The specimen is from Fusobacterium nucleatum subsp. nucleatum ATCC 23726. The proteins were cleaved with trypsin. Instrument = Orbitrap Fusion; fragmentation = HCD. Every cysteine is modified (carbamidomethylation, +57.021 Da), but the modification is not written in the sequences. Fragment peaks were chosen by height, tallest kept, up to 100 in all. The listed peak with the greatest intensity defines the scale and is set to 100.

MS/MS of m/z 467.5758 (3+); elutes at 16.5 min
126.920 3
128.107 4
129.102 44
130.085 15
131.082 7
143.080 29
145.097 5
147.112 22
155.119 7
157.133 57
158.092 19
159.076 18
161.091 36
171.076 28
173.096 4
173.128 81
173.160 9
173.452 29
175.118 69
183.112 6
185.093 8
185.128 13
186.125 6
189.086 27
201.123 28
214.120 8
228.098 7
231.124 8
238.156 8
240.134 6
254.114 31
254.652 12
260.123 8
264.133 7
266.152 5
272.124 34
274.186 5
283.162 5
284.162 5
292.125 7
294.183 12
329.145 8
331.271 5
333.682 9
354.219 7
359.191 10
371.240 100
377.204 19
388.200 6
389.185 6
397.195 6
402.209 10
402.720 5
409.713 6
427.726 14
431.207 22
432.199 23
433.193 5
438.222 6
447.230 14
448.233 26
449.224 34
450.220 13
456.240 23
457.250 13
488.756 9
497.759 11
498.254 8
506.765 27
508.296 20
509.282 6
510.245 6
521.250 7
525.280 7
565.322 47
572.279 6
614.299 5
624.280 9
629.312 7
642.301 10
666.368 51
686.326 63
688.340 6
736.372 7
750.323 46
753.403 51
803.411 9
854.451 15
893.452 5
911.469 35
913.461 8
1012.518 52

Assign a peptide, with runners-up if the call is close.
1. STTVTGTSTGHPVR, 0.99

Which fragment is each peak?
int TG-CO = 131.082, y1-NH3 = 158.092, int TG = 159.076, a2 = 161.091, b2-H2O = 171.076, int TV-CO = 173.128, y1 = 175.118, int TV-H2O = 183.112, y3++ = 186.125, b2 = 189.086, int TV = 201.123, y4++ = 254.652, int TGT = 260.123, b3-H2O = 272.124, y2 = 274.186, y5++ = 283.162, y6++ = 333.682, y3-NH3 = 354.219, int TVTG = 359.191, y3 = 371.240, y7++ = 377.204, y8++ = 427.726, y9-H2O++ = 447.230, y9++ = 456.240, y10-H2O++ = 497.759, y10-NH3++ = 498.254, y10++ = 506.765, y4 = 508.296, y5 = 565.322, y6 = 666.368, y7-NH3 = 736.372, y7 = 753.403, y8 = 854.451, y9-H2O = 893.452, y9 = 911.469, y10 = 1012.518

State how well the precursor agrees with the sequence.
The deviation from the calculated m/z of 467.5758 is 0.0 ppm.

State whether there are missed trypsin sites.
None.

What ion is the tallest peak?
It is y3 at m/z 371.240: the last 3 residues (PVR), charge 1+.

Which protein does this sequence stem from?
Putative enoyl-[acyl-carrier-protein] reductase II (fabI, D5RC53), residues 218 to 231.